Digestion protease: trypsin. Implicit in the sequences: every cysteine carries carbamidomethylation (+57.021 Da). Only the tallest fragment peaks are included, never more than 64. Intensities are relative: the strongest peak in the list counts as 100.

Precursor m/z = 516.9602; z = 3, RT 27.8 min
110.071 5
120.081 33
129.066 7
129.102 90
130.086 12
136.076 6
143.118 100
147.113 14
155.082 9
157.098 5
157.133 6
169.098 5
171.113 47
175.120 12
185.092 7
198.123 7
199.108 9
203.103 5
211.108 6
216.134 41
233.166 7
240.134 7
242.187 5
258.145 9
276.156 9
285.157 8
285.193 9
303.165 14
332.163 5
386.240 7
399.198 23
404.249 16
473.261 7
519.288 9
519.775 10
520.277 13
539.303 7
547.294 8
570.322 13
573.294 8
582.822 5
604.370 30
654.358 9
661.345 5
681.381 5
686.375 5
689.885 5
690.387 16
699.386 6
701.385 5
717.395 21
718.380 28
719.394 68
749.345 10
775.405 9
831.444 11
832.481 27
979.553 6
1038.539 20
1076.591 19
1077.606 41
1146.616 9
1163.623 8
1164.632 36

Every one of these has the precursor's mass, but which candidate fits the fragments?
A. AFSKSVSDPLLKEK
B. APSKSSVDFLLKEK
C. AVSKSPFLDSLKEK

Answer: C
The number of matched b and y ions is 3 for A, 4 for B and 16 for C.

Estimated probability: 99%
Peaks accounted for:
120.081: immonium F
129.102: y1-H2O
130.086: y1-NH3
143.118: a2
147.113: y1
157.098: SP-CO internal
171.113: b2
185.092: SP internal
198.123: SK-H2O internal
216.134: SK internal
240.134: b3-H2O
242.187: LK internal
258.145: b3
276.156: y2
285.157: SKS-H2O internal
303.165: SKS internal
332.163: SPF internal
386.240: b4
404.249: y3
473.261: b9²⁺
570.322: b6
604.370: y5
681.381: y12-NH3²⁺
689.885: y12²⁺
699.386: b7-H2O
701.385: y6-H2O
717.395: b7
719.394: y6
832.481: y7
979.553: y8
1076.591: y9
1146.616: y10-NH3
1163.623: y10